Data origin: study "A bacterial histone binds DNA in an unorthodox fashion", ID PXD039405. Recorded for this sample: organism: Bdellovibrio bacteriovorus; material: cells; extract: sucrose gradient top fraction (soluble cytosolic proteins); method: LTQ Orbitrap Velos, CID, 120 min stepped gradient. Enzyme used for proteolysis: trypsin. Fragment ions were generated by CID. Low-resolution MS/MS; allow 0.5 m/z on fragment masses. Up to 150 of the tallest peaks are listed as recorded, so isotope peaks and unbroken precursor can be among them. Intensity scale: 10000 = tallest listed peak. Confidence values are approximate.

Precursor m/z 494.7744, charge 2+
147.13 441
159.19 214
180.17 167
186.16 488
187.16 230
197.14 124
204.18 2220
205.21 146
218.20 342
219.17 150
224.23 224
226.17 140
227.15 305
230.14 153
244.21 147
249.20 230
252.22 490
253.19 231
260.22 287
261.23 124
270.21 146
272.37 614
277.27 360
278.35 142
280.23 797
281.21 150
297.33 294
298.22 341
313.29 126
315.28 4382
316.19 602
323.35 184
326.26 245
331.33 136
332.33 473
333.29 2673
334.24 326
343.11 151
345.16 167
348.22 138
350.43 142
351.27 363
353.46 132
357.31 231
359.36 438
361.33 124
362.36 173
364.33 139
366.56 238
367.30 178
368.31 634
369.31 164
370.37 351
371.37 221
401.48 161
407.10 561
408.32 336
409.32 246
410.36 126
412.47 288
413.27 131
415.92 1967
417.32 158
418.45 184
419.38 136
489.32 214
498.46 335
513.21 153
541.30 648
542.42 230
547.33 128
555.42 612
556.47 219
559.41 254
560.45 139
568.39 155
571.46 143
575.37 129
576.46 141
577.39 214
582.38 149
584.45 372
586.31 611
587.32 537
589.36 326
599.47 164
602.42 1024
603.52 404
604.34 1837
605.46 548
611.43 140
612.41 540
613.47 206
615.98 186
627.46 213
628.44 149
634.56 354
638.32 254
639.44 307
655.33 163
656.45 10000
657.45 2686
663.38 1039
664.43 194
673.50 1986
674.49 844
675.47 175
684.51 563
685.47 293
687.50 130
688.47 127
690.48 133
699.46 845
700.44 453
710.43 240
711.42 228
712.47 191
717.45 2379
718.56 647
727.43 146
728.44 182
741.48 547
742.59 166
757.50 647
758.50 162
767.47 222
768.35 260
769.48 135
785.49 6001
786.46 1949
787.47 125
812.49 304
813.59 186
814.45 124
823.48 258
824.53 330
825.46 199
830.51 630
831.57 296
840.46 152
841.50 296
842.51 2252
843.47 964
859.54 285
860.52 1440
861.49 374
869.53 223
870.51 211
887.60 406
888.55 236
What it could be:
- TGLIRDEGK - very strong
Modified residues: none
Monoisotopic mass: 987.5349 Da
Share of listed intensity explained: 56%
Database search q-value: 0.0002
From protein: Ribonuclease R (rnr, A0A1Z3NC29)
Protein positions: 86-94
Observed mass: 987.534 Da
Fragment annotation:
147.13  y1
204.18  y2
333.29  y3
604.34  y5
717.45  y6
830.51  y7
415.92  y7(2+)
887.60  y8
159.19  b2
656.45  b6
785.49  b7
842.51  b8
186.16  y2-H2O
315.28  y3-H2O
586.31  y5-H2O
699.46  y6-H2O
812.49  y7-H2O
869.53  y8-H2O
639.44  b6-NH3
767.47  b7-H2O
824.53  b8-H2O
605.46  y5 13C
657.45  b6 13C
718.56  y6 13C
786.46  b7 13C
813.59  y7-H2O 13C
831.57  y7 13C
843.47  b8 13C
888.55  y8 13C